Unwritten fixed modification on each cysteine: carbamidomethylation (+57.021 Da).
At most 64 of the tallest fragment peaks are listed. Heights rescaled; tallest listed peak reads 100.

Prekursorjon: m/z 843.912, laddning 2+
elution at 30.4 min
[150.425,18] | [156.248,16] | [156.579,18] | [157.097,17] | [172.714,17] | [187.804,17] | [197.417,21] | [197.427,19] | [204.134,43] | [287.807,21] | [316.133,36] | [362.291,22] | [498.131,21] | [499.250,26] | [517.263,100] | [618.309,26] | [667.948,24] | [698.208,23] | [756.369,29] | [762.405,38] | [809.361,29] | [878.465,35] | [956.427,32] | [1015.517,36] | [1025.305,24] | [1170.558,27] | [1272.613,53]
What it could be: {"SPMVADAHFITPTDGK": 0.99}
Mods: none | Elemental formula: C74H115N19O24S | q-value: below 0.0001 | Precursor neutral mass: 1685.809 Da
Peak identities: 204.134 (y(2)); 517.263 (y(5)); 618.309 (y(6)); 878.465 (y(8)); 1015.517 (y(9)); 1272.613 (y(12)); 316.133 (b(3)); 809.361 (b(8)); 956.427 (b(9)); 1170.558 (b(11)); 499.250 (y(5)-H2O); 157.097 (a(2))

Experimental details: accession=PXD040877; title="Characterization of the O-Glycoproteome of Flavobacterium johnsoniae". The sample originates from Flavobacterium johnsoniae UW101. Sample conditions: strain: UW101; extract: SDS-PAGE gel bands, trypsin digest. The digesting enzyme was trypsin. The mass spectrometer used for acquisition was Orbitrap Fusion Lumos.